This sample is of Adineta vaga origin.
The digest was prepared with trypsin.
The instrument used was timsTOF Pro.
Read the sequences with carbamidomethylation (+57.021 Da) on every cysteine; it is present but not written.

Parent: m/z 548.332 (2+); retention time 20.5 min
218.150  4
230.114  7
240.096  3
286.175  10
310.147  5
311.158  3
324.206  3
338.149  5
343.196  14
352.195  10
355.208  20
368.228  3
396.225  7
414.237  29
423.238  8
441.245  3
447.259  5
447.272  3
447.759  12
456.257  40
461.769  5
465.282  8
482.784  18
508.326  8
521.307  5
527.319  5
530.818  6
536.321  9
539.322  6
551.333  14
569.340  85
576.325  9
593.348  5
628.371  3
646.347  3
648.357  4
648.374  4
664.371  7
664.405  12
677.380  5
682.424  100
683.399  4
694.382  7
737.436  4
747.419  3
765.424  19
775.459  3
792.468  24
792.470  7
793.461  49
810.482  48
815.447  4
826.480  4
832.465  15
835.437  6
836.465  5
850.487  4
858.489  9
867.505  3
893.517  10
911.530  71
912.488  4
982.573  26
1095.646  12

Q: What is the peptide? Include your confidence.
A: LATQILTHAK
Reliability: very strong, 99%

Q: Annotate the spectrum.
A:
* 218.150 = y2
* 230.114 = internal TQ
* 286.175 = b3
* 343.196 = internal TQI
* 352.195 = internal LTH
* 355.208 = y3
* 396.225 = b4-H2O
* 414.237 = b4
* 423.238 = internal LTHA
* 447.259 = y8-H2O^2
* 447.759 = y8-NH3^2
* 456.257 = y4
* 465.282 = internal ILTH
* 482.784 = y9-H2O^2
* 527.319 = b5
* 539.322 = prec-H2O^2
* 551.333 = y5-H2O
* 569.340 = y5
* 682.424 = y6
* 792.470 = y7-H2O
* 793.461 = y7-NH3
* 810.482 = y7
* 893.517 = y8-H2O
* 911.530 = y8
* 982.573 = y9
* 1095.646 = prec

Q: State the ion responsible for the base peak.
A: Identity of m/z 682.424: y6 - the last 6 residues (ILTHAK), charge 1+.

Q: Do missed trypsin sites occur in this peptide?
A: None present.

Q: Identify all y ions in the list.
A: y2, y3, y4, y5, y6, y7, y8 and y9.